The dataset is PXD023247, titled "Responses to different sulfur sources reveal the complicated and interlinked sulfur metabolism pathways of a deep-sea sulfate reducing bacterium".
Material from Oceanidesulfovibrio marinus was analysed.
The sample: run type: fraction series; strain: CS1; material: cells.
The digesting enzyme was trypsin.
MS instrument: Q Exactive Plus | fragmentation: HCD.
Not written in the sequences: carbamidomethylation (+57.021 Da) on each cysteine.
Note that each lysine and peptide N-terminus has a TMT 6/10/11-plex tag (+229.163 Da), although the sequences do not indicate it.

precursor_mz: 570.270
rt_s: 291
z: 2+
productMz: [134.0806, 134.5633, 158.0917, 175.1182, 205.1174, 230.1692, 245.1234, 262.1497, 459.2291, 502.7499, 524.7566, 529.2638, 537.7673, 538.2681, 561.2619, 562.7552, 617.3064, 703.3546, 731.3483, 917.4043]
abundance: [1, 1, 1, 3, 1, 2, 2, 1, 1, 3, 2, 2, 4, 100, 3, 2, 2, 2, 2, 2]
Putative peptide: GGGSENM(+15.99)SR, 90%
Molecular formula: C40[13C]4H75N14[15N]O18S
Monoisotopic mass: 1138.5240 Da
Matched intensity: 87%
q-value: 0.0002
Protein: Fumarate hydratase (DQK91_19500, A0A6M4XCU9)
Order not shown by the fragments: G1-E5
Labelled peaks:
- 158.0917: y(1)-NH3
- 175.1182: y(1)
- 230.1692: tag ion
- 245.1234: y(2)-NH3
- 262.1497: y(2)
- 459.2291: y(4)-CH4SO
- 538.2681: parent-CH4SO^2
- 561.2619: parent-H2O^2
- 617.3064: b(5)
- 703.3546: a(6)
- 731.3483: b(6)